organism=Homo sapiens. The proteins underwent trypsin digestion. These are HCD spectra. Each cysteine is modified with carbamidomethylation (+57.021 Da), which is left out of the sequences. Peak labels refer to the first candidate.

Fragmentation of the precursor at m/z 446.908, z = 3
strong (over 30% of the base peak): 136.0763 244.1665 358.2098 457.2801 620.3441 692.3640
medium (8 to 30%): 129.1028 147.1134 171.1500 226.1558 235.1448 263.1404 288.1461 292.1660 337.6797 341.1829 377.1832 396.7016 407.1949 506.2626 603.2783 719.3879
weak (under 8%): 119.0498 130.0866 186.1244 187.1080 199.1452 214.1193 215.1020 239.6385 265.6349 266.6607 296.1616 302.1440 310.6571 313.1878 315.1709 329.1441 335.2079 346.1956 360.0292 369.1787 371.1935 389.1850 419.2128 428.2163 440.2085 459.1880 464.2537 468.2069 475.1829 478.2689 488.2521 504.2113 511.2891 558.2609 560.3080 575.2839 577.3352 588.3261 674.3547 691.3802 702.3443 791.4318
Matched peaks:
ion	m/z
Imm-Y	136.0763
y2	244.1665
y5	620.3441
y4	457.2801
y3	358.2098
b5-NH3	603.2783
y1-H2O	129.1028
y3-NH3	341.1829
y2-H2O	226.1558
int VY-CO	235.1448
int VY	263.1404
y1	147.1134
b4	506.2626
b3	407.1949
int NVY	377.1832
b2	292.1660
int VN	214.1193
b6-NH3	702.3443
b5-NH3²⁺	302.1440
int DVN	329.1441
int DV-CO	187.1080
a4	478.2689
int VNV	313.1878
int DV	215.1020
b3-H2O	389.1850
b4-H2O	488.2521
int DVNV	428.2163
y10²⁺	588.3261
b5²⁺	310.6571
y1-NH3	130.0866
int VN-CO	186.1244
Possible peptides:
* YKDVNVYVNPK [near certain, 99%]
Mods: none; Theoretical neutral mass: 1337.6980 Da; Matched intensity: 69%; Cleavages seen: 10 of 10; Protein: Protein inturned (INTU, Q9ULD6); Residues: 158-168